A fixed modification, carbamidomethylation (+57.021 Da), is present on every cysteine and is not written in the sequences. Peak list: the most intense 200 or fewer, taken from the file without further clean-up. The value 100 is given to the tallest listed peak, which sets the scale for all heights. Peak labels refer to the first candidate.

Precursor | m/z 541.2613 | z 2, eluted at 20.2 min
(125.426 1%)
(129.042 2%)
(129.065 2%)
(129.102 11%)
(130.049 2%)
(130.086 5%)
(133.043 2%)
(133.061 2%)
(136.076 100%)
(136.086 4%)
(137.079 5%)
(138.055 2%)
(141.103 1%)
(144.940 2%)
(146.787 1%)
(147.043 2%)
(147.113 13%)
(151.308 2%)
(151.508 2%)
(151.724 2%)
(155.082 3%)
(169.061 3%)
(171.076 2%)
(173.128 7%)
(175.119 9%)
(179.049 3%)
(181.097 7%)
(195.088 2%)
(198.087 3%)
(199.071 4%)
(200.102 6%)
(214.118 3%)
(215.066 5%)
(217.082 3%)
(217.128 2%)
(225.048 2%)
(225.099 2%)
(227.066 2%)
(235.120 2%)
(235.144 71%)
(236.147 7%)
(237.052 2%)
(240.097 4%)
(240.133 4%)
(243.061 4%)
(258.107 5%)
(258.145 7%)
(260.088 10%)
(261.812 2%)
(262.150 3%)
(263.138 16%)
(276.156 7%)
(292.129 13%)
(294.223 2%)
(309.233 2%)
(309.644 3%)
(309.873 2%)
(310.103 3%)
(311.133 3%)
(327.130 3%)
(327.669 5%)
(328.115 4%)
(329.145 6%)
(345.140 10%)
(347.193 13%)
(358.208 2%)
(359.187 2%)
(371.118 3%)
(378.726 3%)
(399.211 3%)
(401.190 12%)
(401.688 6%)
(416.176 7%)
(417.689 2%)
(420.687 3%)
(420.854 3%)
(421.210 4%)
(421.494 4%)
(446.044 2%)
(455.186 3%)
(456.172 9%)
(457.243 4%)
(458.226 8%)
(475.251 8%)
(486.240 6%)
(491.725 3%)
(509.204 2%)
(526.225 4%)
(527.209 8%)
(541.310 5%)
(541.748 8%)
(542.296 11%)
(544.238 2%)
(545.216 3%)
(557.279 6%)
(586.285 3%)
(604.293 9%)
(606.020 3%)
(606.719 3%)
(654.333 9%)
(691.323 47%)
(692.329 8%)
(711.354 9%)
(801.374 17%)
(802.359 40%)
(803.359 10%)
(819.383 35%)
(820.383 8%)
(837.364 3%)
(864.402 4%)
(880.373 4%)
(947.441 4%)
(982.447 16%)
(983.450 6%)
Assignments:
m/z 129.102: y1-H2O
m/z 130.086: y1-NH3
m/z 136.076: Imm-Y
m/z 137.079: Imm-Y isotope
m/z 147.113: y1
m/z 199.071: SE-H2O internal
m/z 200.102: QA internal
m/z 217.082: SE internal
m/z 235.144: a2
m/z 236.147: a2 isotope
m/z 240.097: EQ-H2O internal
m/z 258.107: EQ internal
m/z 258.145: y2-H2O
m/z 263.138: b2
m/z 276.156: y2
m/z 292.129: YQ internal
m/z 311.133: EQA-H2O internal
m/z 327.130: QSE-H2O internal
m/z 329.145: EQA internal
m/z 345.140: QSE internal
m/z 347.193: y3
m/z 401.190: y7-H2O++
m/z 401.688: y7-H2O++ isotope
m/z 416.176: SEQA internal
m/z 457.243: y4-H2O
m/z 458.226: y4-NH3
m/z 475.251: y4
m/z 491.725: y8++
m/z 586.285: y5-H2O
m/z 604.293: y5
m/z 691.323: y6
m/z 692.329: y6 isotope
m/z 801.374: y7-H2O
m/z 802.359: y7-NH3
m/z 803.359: y7-NH3 isotope
m/z 819.383: y7
m/z 820.383: y7 isotope
m/z 982.447: y8
m/z 983.450: y8 isotope
Proposed sequence: VYQSEQAEK - 99%
Mods: none | Molecular formula: C46H72N12O18 | Theoretical neutral mass: 1080.5088 Da | Error: -0.7 ppm | Bond coverage: 8 of 8 | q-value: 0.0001 | Observed mass: 1080.508 Da | Residues the ladder does not order: none

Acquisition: Digestion: trypsin. Instrument: Q Exactive; fragmentation: HCD.